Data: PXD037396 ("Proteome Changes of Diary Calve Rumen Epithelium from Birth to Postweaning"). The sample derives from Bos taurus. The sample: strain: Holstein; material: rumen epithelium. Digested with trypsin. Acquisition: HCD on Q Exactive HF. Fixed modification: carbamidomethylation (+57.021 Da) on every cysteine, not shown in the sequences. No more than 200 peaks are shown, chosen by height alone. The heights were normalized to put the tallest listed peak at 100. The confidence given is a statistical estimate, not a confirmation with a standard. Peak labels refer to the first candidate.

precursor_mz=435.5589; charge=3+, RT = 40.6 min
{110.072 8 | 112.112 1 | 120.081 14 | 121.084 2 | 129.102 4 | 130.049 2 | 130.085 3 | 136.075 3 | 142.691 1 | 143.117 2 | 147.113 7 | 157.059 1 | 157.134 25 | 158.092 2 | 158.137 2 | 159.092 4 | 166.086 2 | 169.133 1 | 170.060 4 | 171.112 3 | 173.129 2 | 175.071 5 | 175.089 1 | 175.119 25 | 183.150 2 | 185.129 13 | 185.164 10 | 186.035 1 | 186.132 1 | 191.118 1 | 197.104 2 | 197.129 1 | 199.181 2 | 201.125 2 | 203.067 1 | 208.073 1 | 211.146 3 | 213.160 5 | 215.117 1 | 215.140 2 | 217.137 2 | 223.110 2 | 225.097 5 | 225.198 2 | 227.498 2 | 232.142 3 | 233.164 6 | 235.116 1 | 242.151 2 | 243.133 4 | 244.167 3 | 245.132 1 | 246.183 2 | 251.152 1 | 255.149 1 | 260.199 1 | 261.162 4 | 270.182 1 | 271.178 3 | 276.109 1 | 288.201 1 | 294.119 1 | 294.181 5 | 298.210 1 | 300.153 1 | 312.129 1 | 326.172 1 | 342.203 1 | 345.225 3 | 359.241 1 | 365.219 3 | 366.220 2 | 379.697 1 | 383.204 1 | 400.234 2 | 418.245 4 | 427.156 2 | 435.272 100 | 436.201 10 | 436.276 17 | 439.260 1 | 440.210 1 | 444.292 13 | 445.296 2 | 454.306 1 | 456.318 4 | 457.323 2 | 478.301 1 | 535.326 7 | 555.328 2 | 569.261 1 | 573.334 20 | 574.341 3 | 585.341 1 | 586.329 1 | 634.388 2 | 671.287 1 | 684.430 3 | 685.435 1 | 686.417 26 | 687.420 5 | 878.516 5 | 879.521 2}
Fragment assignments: y1 (147.11), y2 (294.18), y3 (365.22), y4 (478.30), y5 (535.33), y6 (634.39), y8 (878.52), b2 (203.07), b4 (427.16), b6 (671.29), y1-H2O (129.10), y1-NH3 (130.09), a2 (175.07), imm. H (110.07), imm. F (120.08), imm. F+i (121.08), y8+i (879.52)
Best candidate: DSSHPFVGLAFK, 99%
Modifications: none
Elemental formula: C61H89N15O17
Calculated monoisotopic mass: 1303.6561 Da
Precursor error: -0.9 ppm
Intensity explained: 15%
Backbone bonds with an ion: 8 of 11
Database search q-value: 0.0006
Probable second peptide in the scan: ALLEVLGR/2 at m/z 435.77, with y1 (175.12), b2 (185.13), y2 (232.14), b3 (298.21), y3 (345.23), y4 (444.29), y5 (573.33), y6 (686.42)